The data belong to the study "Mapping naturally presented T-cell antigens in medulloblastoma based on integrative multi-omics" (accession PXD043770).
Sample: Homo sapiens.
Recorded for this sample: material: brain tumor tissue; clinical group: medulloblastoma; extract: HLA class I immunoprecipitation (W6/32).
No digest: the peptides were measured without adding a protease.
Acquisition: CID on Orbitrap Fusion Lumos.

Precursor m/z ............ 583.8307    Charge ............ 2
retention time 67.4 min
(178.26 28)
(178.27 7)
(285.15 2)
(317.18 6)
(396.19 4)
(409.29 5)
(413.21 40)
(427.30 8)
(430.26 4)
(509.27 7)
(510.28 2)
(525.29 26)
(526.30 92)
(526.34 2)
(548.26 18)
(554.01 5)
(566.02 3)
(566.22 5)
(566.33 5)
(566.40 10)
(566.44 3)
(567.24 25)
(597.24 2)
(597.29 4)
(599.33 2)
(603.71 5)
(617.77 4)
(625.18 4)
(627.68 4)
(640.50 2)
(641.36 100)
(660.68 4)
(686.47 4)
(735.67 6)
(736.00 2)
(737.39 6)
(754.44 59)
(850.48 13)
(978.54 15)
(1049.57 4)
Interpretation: AQGGVLPNIQAV, 0.99
Molecular formula: C51H87N15O16
Calculated monoisotopic mass: 1165.6455 Da
Precursor error: +1.1 ppm
Intensity explained: 64%
Bond coverage: 6 of 11
Residues the ladder does not order: A1-V5, P7-N8
Peak annotations:
317.18  y3
396.19  b5-NH3
413.21  b5
430.26  y4
509.27  b6-NH3
526.30  b6
641.36  y6
737.39  b8
754.44  y7
850.48  b9
978.54  b10
1049.57  b11